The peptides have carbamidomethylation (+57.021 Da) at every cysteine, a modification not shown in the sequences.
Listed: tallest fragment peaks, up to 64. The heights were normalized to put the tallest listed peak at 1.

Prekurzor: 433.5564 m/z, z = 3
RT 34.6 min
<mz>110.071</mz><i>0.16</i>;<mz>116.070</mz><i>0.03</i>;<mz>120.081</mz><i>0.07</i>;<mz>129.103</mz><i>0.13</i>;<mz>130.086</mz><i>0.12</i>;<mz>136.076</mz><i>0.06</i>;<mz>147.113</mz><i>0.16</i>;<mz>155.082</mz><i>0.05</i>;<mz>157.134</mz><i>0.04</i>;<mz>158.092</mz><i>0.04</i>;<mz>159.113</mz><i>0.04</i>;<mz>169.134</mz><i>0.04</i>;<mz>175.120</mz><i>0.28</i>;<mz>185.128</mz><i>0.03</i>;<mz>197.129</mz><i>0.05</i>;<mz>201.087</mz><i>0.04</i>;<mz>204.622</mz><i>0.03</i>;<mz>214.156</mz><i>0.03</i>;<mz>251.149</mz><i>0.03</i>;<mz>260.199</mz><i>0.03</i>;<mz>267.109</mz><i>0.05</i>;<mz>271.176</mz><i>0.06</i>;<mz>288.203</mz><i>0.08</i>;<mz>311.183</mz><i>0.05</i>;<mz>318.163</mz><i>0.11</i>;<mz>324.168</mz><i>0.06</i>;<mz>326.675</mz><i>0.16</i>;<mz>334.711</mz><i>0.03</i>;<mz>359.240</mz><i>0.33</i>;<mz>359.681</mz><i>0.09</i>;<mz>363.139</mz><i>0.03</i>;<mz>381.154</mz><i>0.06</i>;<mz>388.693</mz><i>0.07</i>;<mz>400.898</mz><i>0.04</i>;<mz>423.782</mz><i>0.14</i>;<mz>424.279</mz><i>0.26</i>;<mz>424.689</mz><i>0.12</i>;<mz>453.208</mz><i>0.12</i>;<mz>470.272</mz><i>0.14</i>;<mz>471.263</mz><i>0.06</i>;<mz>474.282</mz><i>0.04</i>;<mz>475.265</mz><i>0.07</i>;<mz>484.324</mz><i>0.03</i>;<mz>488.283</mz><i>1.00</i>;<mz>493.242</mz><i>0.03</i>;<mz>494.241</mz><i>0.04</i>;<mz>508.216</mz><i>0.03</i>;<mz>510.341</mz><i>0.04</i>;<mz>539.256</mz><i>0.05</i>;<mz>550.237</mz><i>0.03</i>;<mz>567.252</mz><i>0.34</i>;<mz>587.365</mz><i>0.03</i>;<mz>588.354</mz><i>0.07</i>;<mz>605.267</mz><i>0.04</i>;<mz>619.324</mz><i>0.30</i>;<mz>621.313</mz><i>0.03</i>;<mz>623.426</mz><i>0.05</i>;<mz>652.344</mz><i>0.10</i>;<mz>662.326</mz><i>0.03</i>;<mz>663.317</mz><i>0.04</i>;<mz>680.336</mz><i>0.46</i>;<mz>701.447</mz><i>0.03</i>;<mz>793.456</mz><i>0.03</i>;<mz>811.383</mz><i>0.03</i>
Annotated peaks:
- y(1) +R, 175.12
- y(2) +I, 288.20
- y(3) +A, 359.24
- y(4) +E, 488.28
- y(5) +M, 619.32
- b(3) +SVH, 324.17
- b(4) +E, 453.21
- b(5) +N, 567.25
- b(6) +L, 680.34
- b(7) +M, 811.38
- y(1)-NH3, 158.09
- y(2)-NH3, 271.18
- y(4)-H2O, 470.27
- b(6)-H2O, 662.33
- b(6)-NH3, 663.32
- a(2), 159.11
- a(5), 539.26
- a(6), 652.34
- int AI-CO, 157.13
- int AI, 185.13
- int EA, 201.09
- int HE, 267.11
- int HEN-H2O, 363.14
- int HEN, 381.15
- H immonium, 110.07
Top candidate: SVHENLMEAIR
Est. probability: 99%
Precursor error: +1.9 ppm; Share of listed intensity explained: 60%; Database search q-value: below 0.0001; Precursor neutral mass: 1297.647 Da; Order not shown by the fragments: S1-H3

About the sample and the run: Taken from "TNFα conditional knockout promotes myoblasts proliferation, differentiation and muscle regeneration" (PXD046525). Sample from Mus musculus. Sample details: material: primary myoblasts; genotype: floxed control (Tnf flox); time: 2 days differentiation; extract: nuclear protein fraction. For digestion, trypsin was used. Run on Orbitrap Exploris 480, fragmented with HCD.